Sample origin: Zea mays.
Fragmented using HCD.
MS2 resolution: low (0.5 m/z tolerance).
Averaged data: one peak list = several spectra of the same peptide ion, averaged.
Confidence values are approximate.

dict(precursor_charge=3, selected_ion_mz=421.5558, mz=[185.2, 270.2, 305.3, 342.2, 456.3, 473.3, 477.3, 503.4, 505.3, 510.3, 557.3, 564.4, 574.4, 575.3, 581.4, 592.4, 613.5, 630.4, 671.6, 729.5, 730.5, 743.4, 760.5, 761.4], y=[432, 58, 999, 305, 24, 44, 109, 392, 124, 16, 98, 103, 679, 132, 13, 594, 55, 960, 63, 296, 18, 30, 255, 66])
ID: FHGYSPAVVTGK
Estimated confidence: 0.99
Not ruled out: none in contention
Elemental formula: C59H87N15O16 | Backbone bonds with an ion: 6 of 11
Peak assignments:
| m/z | ion |
|---|---|
| 305.3 | y3 |
| 342.2 | b3 |
| 477.3 | a4 |
| 503.4 | y5 |
| 505.3 | b4 |
| 564.4 | a5 |
| 574.4 | y6 |
| 575.3 | y6 13C |
| 592.4 | b5 |
| 671.6 | y7 |
| 760.5 | b7 |
| 761.4 | b7 13C |